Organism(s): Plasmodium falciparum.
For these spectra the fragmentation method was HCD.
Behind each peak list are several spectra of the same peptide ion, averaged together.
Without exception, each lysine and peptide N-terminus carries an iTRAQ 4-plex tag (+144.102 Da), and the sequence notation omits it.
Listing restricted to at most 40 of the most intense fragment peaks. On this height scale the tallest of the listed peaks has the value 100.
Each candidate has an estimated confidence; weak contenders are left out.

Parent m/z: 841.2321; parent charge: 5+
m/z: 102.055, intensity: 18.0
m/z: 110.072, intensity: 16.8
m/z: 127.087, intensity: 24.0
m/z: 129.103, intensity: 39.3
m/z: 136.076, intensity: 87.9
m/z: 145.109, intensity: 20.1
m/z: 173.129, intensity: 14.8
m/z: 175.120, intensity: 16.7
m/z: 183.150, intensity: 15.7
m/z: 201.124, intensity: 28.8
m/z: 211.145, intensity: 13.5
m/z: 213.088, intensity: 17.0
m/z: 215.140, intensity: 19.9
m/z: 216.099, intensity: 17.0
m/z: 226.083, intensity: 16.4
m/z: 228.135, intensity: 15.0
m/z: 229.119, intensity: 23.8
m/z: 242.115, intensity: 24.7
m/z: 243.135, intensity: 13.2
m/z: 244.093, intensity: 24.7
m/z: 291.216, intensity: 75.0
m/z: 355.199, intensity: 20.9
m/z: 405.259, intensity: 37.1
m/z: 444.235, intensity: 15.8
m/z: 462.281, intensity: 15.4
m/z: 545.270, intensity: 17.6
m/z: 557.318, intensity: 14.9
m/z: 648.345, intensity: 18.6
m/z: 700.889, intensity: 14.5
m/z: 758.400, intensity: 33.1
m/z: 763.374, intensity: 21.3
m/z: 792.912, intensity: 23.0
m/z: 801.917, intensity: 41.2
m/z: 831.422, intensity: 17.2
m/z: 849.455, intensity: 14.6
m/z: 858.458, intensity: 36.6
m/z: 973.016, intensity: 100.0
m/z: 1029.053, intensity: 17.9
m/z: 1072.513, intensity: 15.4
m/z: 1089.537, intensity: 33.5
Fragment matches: 291.216 y(1)+ +K; 405.259 y(2)+ +N; 648.345 y(4)+ +NE; 763.374 y(5)+ +D; 1089.537 y(8)+ +PTQ; 545.270 y(8)++; 444.235 b(3)+ +GNQ; 557.318 b(4)+ +I; 700.889 b(10)++; 758.400 b(11)++ +D; 801.917 b(12)++ +S; 858.458 b(13)++ +I; 1029.053 b(16)++ +IDL; 1072.513 y(8)-NH3+; 792.912 b(12)-H2O++; 849.455 b(13)-H2O++; 173.129 int SI-CO; 201.124 int SI; 215.140 int LT; 216.099 int NE-CO; 226.083 int NE-H2O; 229.119 int ID; 244.093 int NE; 102.055 immonium E; 145.109 cleaved tag
Top hit: GNQIIIDKDDDSIIDLLTVNENSIDAPTQDNENK (90%)
Modified residues: only the fixed ones | Calculated monoisotopic mass: 4201.1239 Da | Explained intensity: 58% | Backbone bonds with an ion: 12 of 33